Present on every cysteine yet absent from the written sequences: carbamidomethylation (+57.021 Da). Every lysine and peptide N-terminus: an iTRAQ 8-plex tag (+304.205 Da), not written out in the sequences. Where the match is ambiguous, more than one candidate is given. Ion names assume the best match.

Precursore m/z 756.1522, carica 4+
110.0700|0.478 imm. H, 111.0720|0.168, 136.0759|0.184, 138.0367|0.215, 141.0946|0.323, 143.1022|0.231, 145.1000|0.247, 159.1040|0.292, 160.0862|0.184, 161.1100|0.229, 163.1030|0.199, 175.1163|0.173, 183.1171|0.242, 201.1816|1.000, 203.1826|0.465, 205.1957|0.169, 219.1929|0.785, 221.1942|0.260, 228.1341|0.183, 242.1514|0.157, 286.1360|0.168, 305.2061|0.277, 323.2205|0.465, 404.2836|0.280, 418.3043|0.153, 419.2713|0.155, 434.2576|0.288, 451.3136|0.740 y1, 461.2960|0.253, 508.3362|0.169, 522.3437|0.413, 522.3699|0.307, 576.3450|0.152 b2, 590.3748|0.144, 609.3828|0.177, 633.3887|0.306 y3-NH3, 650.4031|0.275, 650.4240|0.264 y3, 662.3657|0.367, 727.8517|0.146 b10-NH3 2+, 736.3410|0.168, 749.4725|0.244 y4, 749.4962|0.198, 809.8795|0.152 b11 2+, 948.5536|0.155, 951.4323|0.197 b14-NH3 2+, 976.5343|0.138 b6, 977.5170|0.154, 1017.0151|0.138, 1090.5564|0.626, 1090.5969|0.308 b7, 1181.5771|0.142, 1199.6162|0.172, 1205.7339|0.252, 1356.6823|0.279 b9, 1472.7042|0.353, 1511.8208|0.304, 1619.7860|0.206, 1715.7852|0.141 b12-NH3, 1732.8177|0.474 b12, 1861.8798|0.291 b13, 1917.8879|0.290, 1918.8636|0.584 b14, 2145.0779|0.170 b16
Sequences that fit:
1. RDATEVNHEDFNEGIIQVQAK, probability 99%
Modifications: only the fixed ones; Precursor mass error: +0.7 ppm; Intensity explained: 28%; Bond coverage: 12 of 20; Precursor neutral mass: 3020.580 Da

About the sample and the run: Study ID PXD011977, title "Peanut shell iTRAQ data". The sample is from Arachis hypogaea. Sample details: run type: fraction series; material: shell; extract: high-pH reversed-phase peptide fraction; itraq channels: mixed treatment conditions. Digestion of the proteins employed trypsin. Spectra were acquired on TripleTOF 5600.